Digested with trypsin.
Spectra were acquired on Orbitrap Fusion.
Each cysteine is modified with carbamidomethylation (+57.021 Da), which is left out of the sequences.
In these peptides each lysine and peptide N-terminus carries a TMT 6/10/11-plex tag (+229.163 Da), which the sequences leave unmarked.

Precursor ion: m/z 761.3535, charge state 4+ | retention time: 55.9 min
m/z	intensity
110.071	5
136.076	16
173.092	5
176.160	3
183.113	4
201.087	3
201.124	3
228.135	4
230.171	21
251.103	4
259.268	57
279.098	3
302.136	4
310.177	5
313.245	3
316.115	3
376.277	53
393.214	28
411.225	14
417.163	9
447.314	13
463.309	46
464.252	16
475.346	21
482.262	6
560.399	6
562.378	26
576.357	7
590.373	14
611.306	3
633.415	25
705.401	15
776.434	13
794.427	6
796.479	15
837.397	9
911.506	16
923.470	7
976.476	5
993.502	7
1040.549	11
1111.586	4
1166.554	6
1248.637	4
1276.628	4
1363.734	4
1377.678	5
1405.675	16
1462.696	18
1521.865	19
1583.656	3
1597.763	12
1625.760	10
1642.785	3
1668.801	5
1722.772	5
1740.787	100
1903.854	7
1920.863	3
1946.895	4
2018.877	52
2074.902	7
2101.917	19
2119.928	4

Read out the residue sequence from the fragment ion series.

Precursor: m/z 761.3535; charge: 4+; neutral mass: 3041.385 Da.

The y-ion series, read from the C-terminus, with a start of 19.018 (water plus a proton):
y1 376.277: +357.259 = K(+229.16)
y2 475.346: +99.069 = V
y3 590.373: +115.027 = D
y4 705.401: +115.028 = D
y5 776.434: +71.033 = A
y6 923.470: +147.036 = M(+15.99)
Gap between the last y ion and the whole peptide (MH+): 2118.92 = residues not identified by this step

The b ladder begins at 1.007 (a proton) and is read from the N-terminus:
b? 837.397: +836.390 = residues not identified by this step
b? 993.502: +156.105 = R
b? 1276.628: +283.126 = a gap that could be P + W
b? 1405.675: +129.047 = E
b? 1462.696: +57.021 = G
b? 1625.760: +163.064 = Y
b? 1740.787: +115.027 = D
b? 1903.854: +163.067 = Y
b? 2018.877: +115.023 = D
b? 2119.928: +101.051 = T

Together the steps give [836.390]R[283.126]EGYDYDTM(+15.99)ADDVK, with each open stretch written as its mass.

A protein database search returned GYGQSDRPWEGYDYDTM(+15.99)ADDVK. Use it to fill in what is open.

- (+229.16)-GYGQSD: calculated 836.387, observed 836.390
- PW: calculated 283.132, observed 283.126
Its calculated mass is 3041.375 Da, and the precursor gives 3041.385.

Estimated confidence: 0.99
Ions assigned:
136.076 immonium Y
230.171 tag ion
251.103 int. YD-CO
279.098 int. YD
376.277 y1
475.346 y2
590.373 y3
705.401 y4
776.434 y5
837.397 b6
923.470 y6
976.476 b7-NH3
993.502 b7
1248.637 a9
1276.628 b9
1377.678 a10
1405.675 b10
1462.696 b11
1597.763 a12
1625.760 b12
1722.772 b13-H2O
1740.787 b13
1903.854 b14
2018.877 b15
2101.917 b16-H2O
2119.928 b16